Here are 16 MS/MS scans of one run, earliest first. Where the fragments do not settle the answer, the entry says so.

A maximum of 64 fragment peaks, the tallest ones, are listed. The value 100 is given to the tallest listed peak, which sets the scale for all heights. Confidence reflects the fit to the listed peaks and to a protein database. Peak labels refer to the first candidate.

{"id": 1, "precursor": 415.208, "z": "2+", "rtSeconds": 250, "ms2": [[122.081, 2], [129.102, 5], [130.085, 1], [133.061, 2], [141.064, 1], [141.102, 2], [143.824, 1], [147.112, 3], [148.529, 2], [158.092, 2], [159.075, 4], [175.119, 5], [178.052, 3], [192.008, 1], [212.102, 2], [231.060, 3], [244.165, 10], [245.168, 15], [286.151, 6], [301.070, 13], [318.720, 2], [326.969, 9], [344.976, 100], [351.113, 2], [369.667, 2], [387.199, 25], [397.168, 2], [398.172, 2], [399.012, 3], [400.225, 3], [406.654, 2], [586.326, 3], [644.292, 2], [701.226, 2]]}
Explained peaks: none made
Suggested sequence: unknown

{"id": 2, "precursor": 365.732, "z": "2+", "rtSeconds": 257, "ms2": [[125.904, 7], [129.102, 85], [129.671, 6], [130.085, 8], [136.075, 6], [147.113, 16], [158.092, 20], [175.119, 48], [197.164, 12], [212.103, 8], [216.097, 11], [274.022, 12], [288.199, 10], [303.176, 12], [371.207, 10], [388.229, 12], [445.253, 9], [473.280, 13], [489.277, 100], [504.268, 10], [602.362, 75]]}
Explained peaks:
mz,ion
175.119,y1+
388.229,y4+
489.277,y5+
602.362,y6+
158.092,y1-NH3+
371.207,y4-NH3+
216.097,TGG internal
Suggested sequence: KLTGGVR (0.90)
Species: Mus musculus | Order taken from the database: G4-V6

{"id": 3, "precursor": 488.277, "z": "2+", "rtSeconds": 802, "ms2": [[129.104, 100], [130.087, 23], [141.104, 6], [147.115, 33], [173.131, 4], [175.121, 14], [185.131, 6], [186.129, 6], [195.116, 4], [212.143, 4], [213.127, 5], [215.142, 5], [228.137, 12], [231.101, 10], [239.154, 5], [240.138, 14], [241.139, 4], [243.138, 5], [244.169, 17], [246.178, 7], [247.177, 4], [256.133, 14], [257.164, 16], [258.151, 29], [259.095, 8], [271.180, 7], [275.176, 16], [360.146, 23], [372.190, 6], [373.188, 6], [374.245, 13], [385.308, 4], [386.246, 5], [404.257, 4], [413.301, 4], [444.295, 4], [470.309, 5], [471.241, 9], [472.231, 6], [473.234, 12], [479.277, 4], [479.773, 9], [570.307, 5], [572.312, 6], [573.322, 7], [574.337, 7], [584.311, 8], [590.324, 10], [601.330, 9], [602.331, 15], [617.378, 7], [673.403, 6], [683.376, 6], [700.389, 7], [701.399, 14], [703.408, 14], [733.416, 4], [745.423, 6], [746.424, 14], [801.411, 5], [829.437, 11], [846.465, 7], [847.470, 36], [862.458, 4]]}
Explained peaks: none made
Suggested sequence: none found

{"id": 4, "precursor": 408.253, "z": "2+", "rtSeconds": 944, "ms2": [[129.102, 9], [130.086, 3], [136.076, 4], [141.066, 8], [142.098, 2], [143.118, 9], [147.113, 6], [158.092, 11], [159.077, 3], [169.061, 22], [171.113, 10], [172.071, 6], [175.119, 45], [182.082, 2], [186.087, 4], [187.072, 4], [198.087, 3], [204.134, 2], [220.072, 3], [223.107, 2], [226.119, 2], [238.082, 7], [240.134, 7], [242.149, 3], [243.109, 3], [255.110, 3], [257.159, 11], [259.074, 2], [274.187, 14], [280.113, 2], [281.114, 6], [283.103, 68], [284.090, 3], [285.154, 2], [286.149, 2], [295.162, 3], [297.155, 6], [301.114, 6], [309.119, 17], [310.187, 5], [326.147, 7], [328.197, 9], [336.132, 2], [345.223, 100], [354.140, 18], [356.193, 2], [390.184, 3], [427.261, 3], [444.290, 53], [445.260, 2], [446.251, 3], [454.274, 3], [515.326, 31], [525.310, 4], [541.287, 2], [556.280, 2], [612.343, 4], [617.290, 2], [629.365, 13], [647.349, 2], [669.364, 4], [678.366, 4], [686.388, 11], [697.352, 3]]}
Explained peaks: none made
Suggested sequence: no confident match

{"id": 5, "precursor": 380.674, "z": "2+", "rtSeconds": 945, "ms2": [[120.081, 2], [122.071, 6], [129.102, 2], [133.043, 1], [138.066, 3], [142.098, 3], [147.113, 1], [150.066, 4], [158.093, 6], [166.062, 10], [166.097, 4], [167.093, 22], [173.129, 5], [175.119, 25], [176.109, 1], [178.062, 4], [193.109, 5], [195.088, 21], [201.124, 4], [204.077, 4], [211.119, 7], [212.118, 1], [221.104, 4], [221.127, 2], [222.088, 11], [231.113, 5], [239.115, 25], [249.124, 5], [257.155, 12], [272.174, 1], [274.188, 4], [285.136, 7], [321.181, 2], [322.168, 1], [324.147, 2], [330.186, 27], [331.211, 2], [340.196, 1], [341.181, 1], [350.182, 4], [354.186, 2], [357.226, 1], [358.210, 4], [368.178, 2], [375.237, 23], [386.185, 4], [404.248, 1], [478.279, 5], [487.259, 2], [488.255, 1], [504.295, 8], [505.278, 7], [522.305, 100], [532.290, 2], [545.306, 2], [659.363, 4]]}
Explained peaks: none made
Suggested sequence: no confident match

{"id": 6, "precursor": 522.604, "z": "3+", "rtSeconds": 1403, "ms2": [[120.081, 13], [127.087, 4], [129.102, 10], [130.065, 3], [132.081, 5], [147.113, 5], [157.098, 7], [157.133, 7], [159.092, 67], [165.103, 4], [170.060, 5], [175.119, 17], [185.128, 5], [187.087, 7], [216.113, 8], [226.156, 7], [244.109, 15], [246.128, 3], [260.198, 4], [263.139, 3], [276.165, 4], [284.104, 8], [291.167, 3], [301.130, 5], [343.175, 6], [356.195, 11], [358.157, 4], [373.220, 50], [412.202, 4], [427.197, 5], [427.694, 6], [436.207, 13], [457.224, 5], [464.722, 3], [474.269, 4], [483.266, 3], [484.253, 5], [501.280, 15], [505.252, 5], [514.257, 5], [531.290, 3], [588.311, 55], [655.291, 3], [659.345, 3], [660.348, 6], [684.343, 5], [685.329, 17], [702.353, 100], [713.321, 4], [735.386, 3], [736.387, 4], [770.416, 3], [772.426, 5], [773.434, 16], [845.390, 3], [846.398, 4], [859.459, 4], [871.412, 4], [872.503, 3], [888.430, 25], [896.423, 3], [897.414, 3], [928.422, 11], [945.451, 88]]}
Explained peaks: none made
Suggested sequence: unknown
Part of the spectrum fits: VGWNSQPTR/2 at m/z 522.76, with b2+ 157.098, y1+ 175.119, y2+ 276.165, b3+ 343.175, y3+ 373.220, y4+ 501.280, y5+ 588.311, y6+ 702.353, y7+ 888.430, y8+ 945.451

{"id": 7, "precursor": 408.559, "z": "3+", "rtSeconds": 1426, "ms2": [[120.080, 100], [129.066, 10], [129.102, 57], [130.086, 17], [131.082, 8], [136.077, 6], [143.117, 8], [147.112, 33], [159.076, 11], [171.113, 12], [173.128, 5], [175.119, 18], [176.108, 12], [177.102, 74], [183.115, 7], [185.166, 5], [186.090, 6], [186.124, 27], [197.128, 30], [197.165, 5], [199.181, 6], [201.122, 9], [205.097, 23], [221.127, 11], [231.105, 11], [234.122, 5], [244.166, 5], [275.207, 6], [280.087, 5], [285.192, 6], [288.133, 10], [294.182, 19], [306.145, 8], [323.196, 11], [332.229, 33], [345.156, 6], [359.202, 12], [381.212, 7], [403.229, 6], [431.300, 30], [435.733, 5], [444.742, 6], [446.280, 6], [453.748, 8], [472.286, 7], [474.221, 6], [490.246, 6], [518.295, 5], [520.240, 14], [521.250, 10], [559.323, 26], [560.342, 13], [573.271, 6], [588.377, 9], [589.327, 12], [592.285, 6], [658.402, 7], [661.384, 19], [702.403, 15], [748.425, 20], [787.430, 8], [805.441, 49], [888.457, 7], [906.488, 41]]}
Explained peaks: none made
Suggested sequence: unidentified

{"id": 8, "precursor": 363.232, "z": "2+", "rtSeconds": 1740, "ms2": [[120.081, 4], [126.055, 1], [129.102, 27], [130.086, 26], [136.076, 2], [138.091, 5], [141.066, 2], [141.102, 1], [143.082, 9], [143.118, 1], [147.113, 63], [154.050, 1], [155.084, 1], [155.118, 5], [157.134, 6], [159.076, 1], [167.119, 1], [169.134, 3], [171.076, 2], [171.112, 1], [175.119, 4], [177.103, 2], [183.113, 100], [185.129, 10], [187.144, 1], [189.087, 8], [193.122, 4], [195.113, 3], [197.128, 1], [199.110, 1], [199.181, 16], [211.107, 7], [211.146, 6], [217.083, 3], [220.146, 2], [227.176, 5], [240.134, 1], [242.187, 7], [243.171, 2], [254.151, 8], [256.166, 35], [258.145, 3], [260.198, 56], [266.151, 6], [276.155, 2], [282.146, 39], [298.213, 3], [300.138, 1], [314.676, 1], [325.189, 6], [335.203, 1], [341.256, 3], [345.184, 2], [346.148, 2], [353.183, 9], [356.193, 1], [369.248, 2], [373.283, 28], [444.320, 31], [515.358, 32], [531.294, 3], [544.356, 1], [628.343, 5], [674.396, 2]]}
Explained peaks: none made
Suggested sequence: none found

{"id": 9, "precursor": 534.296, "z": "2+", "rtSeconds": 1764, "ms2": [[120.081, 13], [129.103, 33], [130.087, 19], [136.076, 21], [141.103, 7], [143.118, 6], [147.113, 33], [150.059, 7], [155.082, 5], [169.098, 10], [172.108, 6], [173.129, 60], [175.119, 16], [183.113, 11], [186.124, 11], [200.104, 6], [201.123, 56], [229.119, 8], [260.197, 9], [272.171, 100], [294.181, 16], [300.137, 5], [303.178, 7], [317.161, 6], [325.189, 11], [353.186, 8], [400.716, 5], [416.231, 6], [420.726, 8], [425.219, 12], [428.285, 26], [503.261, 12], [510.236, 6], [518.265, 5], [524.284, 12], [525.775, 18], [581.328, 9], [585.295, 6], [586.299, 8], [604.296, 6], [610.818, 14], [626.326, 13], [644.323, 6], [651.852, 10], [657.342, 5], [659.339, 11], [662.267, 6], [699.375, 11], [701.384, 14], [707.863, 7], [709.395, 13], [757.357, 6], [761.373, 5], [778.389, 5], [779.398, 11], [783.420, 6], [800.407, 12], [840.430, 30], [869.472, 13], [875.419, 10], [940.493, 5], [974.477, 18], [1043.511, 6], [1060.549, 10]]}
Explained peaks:
mz,ion
175.119,y1+
272.171,y2+
585.295,y5+
200.104,b2+
353.186,b4-NH3+
779.398,b8-NH3+
172.108,a2+
525.775,precursor-NH3++
Suggested sequence: QAGLLTPDPR (0.45)

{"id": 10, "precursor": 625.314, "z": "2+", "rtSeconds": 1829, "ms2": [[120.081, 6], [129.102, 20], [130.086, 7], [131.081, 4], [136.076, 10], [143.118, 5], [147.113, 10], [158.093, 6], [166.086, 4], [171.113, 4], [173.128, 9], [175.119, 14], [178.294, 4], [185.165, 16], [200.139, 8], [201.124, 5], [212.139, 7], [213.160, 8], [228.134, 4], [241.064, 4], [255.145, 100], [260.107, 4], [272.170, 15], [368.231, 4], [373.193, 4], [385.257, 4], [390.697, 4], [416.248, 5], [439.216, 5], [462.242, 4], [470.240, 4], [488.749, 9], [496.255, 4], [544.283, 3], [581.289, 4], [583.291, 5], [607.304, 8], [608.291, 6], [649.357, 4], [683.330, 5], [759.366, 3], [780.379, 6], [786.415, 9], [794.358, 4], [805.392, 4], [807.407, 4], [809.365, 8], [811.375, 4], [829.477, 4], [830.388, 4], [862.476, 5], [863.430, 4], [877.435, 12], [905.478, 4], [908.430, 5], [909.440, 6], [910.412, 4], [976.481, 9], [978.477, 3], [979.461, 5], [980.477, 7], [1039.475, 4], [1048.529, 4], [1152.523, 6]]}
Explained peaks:
mz,ion
175.119,y1+
683.330,y6+
780.379,y7+
390.697,y7++
877.435,y8+
439.216,y8++
260.107,b2+
373.193,b3+
470.240,b4+
158.093,y1-NH3+
Suggested sequence: QMLPPPPC[Carbamidomethyl]PGR (0.60)

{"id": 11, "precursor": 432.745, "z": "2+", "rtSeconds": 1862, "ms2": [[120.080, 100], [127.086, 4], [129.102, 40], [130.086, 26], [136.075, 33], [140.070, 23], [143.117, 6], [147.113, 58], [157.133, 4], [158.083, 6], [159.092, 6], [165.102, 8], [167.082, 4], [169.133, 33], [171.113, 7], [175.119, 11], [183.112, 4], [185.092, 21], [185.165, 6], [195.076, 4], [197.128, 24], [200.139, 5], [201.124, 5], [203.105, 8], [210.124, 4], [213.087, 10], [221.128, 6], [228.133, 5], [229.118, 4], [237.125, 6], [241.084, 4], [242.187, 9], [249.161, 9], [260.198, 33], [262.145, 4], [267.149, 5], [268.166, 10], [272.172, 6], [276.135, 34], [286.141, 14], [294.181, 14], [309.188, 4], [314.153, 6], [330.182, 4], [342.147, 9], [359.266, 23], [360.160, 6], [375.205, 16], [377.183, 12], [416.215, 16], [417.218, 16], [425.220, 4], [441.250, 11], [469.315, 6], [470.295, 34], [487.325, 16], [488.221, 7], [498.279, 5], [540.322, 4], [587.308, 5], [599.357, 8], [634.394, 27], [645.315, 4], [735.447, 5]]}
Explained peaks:
mz,ion
147.113,y1+
260.198,y2+
359.266,y3+
487.325,y4+
634.394,y5+
735.447,y6+
129.102,y1-H2O+
130.086,y1-NH3+
242.187,y2-H2O+
469.315,y4-H2O+
470.295,y4-NH3+
309.188,y5-NH3++
213.087,b2-H2O+
360.160,b3-H2O+
203.105,a2+
200.139,QV-CO internal
228.133,QV internal
276.135,FQ internal
375.205,FQV internal
377.183,TFQ internal
120.080,imm(F)
Suggested sequence: ETFQVLK (0.98)
Species: Mus musculus | Order taken from the database: none

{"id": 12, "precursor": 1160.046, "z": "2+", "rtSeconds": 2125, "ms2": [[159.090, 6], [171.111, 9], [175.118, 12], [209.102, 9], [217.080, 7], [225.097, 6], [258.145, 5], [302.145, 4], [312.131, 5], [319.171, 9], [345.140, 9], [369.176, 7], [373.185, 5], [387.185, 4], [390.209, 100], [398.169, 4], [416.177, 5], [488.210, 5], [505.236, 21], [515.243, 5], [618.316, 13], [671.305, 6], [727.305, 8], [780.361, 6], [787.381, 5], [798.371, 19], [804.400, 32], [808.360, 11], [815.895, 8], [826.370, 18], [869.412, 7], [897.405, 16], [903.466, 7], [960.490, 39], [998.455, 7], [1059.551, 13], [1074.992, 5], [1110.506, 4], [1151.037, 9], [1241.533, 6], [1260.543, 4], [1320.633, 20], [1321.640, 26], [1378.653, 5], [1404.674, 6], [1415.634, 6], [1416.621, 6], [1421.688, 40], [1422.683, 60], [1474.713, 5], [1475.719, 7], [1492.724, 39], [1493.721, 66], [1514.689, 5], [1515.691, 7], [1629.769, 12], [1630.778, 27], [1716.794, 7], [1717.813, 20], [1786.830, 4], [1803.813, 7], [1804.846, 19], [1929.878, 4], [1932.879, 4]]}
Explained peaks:
mz,ion
175.118,y1+
319.171,y3+
390.209,y4+
505.236,y5+
618.316,y6+
804.400,y7+
903.466,y8+
960.490,y9+
1059.551,y10+
1320.633,y12+
1421.688,y13+
1492.724,y14+
1629.769,y15+
1716.794,y16+
1803.813,y17+
171.111,b2+
258.145,b3+
387.185,b4+
515.243,b5+
826.370,b8+
897.405,b9+
998.455,b10+
1415.634,b14+
1514.689,b15+
302.145,y3-NH3+
373.185,y4-NH3+
488.210,y5-NH3+
787.381,y7-NH3+
1404.674,y13-NH3+
1474.713,y14-H2O+
1475.719,y14-NH3+
1786.830,y17-NH3+
369.176,b4-H2O+
671.305,b7-H2O+
808.360,b8-H2O+
1241.533,b12-H2O+
798.371,a8+
869.412,a9+
1151.037,precursor-NH3++
209.102,HA internal
217.080,SE internal
225.097,SH internal
312.131,SSH internal
345.140,SEQ internal
416.177,ASEQ internal
159.090,imm(W)
1321.640,y12+ M+1
1422.683,y13+ M+1
1493.721,y14+ M+1
1515.691,b15+ M+1
1630.778,y15+ M+1
Suggested sequence: VASEQSSHATC[Carbamidomethyl]TVGVWIDAGSR with an M+1 precursor (0.90)
Order taken from the database: V1-A2, C11-T12, G20-S21

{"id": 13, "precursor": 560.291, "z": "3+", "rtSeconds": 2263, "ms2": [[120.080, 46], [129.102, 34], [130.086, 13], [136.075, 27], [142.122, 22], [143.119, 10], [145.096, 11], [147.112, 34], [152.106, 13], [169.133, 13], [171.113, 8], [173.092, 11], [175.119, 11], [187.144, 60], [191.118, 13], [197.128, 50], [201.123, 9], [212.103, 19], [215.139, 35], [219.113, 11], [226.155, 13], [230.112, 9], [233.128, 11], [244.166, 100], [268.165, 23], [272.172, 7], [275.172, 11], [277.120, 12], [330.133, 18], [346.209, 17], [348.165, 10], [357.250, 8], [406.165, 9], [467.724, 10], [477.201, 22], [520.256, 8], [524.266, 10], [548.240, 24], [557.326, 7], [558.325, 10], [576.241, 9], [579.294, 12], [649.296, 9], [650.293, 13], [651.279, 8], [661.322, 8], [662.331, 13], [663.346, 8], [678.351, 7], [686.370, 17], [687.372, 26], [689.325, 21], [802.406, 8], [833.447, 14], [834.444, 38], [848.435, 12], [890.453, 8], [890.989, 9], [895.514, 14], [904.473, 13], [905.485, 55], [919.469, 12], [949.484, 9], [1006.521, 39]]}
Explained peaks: none made
Suggested sequence: no confident match

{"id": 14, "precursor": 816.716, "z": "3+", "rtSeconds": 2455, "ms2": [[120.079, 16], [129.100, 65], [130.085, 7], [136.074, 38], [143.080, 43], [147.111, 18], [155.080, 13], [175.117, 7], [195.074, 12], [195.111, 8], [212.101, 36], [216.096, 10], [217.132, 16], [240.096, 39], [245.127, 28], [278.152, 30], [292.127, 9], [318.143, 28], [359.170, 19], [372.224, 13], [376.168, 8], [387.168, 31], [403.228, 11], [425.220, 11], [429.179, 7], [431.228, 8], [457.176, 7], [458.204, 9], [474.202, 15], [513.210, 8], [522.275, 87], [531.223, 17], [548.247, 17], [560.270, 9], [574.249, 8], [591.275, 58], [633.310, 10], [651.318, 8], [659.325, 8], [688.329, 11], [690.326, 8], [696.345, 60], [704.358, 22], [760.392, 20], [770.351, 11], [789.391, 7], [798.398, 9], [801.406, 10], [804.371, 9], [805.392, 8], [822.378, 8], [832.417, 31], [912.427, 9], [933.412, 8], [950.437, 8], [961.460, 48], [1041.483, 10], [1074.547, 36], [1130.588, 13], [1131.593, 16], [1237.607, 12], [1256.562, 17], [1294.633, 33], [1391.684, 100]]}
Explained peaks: none made
Suggested sequence: unassigned

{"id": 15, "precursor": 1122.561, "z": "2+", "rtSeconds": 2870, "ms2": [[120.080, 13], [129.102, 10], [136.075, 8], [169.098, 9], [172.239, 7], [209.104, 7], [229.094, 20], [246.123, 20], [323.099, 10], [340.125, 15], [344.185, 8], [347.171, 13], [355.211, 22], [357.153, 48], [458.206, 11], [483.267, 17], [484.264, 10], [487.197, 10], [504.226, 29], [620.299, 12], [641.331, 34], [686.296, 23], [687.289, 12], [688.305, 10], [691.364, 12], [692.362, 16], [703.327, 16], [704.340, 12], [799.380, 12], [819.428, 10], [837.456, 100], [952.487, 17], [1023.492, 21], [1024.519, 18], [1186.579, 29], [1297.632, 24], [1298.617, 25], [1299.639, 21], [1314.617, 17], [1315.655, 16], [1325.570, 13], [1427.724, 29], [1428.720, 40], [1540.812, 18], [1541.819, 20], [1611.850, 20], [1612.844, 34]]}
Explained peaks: none made
Suggested sequence: unknown

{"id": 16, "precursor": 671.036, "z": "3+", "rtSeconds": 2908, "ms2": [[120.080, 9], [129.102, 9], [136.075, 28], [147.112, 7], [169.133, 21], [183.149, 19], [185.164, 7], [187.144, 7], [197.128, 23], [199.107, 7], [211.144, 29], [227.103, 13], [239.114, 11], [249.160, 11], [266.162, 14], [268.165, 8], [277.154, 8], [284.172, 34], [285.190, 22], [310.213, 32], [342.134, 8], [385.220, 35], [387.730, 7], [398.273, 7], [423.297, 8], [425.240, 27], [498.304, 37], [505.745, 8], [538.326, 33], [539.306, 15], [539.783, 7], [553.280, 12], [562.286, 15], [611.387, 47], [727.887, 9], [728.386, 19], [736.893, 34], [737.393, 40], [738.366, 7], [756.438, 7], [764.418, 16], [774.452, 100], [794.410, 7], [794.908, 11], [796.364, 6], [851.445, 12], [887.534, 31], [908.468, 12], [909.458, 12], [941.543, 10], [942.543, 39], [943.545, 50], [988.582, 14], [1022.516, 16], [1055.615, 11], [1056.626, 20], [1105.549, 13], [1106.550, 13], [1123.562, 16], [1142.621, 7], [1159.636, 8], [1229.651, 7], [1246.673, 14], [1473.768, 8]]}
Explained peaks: none made
Suggested sequence: unknown
Part of the spectrum fits: LPVIDPESGNTLYILTHK/3 at m/z 670.70, with y1+ 147.112, b2+ 211.144, y2+ 284.172, b3+ 310.213, y3+ 385.220, b4+ 423.297, y4+ 498.304, b5+ 538.326, y5+ 611.387, b7+ 764.418, y6+ 774.452, b8+ 851.445, y7+ 887.534, b9+ 908.468, y8+ 988.582, b10+ 1022.516, b11+ 1123.562, y11+ 1246.673

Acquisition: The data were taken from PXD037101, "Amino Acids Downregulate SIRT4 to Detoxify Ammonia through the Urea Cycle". Sample: Mus musculus. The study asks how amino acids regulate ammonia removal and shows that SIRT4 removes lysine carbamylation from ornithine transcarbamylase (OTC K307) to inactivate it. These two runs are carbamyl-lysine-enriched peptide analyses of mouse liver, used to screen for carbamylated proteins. Sample details: material: liver; extract: carbamyl-lysine peptide immunoenrichment. Cleaved with trypsin. Fragmentation by HCD; spectra measured on Orbitrap Fusion Lumos.